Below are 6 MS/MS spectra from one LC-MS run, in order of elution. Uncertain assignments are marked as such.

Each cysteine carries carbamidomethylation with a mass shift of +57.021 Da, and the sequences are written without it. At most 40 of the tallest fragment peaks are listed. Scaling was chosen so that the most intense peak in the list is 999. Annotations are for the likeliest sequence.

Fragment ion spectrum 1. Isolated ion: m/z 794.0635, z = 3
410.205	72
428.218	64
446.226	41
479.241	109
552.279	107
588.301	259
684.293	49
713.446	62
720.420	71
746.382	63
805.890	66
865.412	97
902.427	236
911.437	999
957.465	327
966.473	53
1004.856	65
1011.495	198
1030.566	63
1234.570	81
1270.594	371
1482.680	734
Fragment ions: y5+ at 588.301, y9+ at 957.465, y9++ at 479.241, y12+ at 1270.594, y14+ at 1482.680, y15++ at 805.890, y17++ at 911.437, y19++ at 1011.495, b5+ at 446.226, y17-H2O++ at 902.427, b5-H2O+ at 428.218, int(PNKPD) at 552.279
What it could be: {"ASSISIPNKPDPSEPNSAPSEQK": "90%"}
Modified residues: none
Precursor mass error: +5.6 ppm
Matched intensity: 84%
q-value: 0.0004
Organism: Arabidopsis thaliana
Precursor neutral mass: 2379.169 Da

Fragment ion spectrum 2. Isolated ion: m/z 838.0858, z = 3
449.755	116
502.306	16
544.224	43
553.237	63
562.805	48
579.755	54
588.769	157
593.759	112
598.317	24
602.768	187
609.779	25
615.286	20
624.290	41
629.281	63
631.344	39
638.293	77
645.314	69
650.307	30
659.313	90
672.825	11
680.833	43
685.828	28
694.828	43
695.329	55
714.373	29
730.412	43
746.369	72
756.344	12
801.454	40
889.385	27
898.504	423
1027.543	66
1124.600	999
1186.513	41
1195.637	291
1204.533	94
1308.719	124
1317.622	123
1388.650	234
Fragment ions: y4+ at 502.306, y5+ at 631.344, y6+ at 730.412, y7+ at 801.454, y8+ at 898.504, y8++ at 449.755, y9+ at 1027.543, y10+ at 1124.600, y10++ at 562.805, y11+ at 1195.637, y11++ at 598.317, y12+ at 1308.719, y19+++ at 714.373, b7+ at 889.385, b9++ at 553.237, b10+ at 1204.533, b10++ at 602.768, b11+ at 1317.622, b11++ at 659.313, b12+ at 1388.650, b12++ at 694.828, b6-H2O+ at 756.344, b9-H2O++ at 544.224, b10-H2O+ at 1186.513, b10-H2O++ at 593.759, b11-H2O++ at 650.307, b12-H2O++ at 685.828, b12++ M+1 at 695.329
What it could be: {"(ac)-AEEHKHDESVIAPEPAVEVVER": "99%"}
Modified residues: acetylation on the N-terminus
Precursor mass error: +4.5 ppm
Matched intensity: 84%
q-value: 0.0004
Organism: Arabidopsis thaliana
Precursor neutral mass: 2511.236 Da

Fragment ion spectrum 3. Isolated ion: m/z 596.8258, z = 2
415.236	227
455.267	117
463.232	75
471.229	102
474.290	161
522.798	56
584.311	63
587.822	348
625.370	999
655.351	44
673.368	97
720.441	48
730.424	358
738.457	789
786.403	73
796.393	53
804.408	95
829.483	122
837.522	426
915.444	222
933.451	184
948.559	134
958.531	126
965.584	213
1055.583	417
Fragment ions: y6+ at 730.424, y7+ at 829.483, y8+ at 958.531, y9+ at 1055.583, b4+ at 463.232, b6+ at 673.368, b7+ at 804.408, b8+ at 933.451, b7-H2O+ at 786.403, b8-H2O+ at 915.444, p-H2O++ at 587.822, int(PLME) at 471.229, int(PLMEI) at 584.311
What it could be: {"HPEVPLMEIK": "99%"}
Modified residues: none
Precursor mass error: +4.1 ppm
Matched intensity: 41%
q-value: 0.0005
Precursor neutral mass: 1191.637 Da

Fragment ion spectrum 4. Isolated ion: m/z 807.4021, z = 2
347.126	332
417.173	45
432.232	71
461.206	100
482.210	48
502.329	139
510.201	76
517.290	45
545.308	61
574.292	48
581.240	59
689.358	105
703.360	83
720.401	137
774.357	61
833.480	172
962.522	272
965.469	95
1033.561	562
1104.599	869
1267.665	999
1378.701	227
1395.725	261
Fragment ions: y9+ at 1033.561, y9++ at 517.290, y10+ at 1104.599, b4+ at 510.201, b5+ at 581.240, a4+ at 482.210
What it could be: {"M(ox)TNFASKNKAAQMR": "60%", "none of these": "40%"}
Precursor neutral mass: 1612.790 Da

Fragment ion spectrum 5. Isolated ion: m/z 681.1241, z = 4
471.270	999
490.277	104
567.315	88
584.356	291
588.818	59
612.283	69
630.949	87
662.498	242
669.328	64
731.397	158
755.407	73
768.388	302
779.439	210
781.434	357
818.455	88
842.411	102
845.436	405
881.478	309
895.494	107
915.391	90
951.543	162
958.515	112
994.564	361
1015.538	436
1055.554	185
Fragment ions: y4+ at 471.270, y5+ at 584.356, y6+ at 731.397, y7+ at 845.436, y8+ at 958.515, y9+ at 1015.538, b8+ at 768.388, b9+ at 881.478, b10+ at 994.564, y7-CH4SO+ at 781.434, y9-CH4SO+ at 951.543, int(PNEIL) at 567.315
What it could be: {"IVSGAPNEILLVLDGNTGLNM(ox)LPQAR": "90%"}
Modified residues: oxidation on M21
Precursor mass error: +5.2 ppm
Matched intensity: 73%
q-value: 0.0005
Precursor neutral mass: 2720.467 Da

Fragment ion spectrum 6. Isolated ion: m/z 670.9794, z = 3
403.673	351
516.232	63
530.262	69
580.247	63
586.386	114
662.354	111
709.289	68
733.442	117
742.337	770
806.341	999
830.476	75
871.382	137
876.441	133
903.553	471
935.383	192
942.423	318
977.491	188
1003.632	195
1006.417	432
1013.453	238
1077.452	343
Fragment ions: y4+ at 580.247, y5+ at 709.289, y6+ at 806.341, y6++ at 403.673, y7+ at 935.383, y8+ at 1006.417, y9+ at 1077.452, y6-CH4SO+ at 742.337, y7-CH4SO+ at 871.382, y8-CH4SO+ at 942.423, y9-CH4SO+ at 1013.453, b5-H2O+ at 530.262
What it could be: {"DVVSFLSWAAEPEM(ox)EER": "90%"}
Modified residues: oxidation on M14
Precursor mass error: +6.1 ppm
Matched intensity: 73%
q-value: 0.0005
Organism: Arabidopsis thaliana
Precursor neutral mass: 2009.916 Da

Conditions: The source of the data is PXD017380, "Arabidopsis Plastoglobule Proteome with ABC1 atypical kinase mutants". The sample was taken from Arabidopsis thaliana. Sample details: strain: Col-0; time: 2.5 weeks growth; medium: soil, 16 hour photoperiod. Digested with trypsin. Spectra from Q Exactive.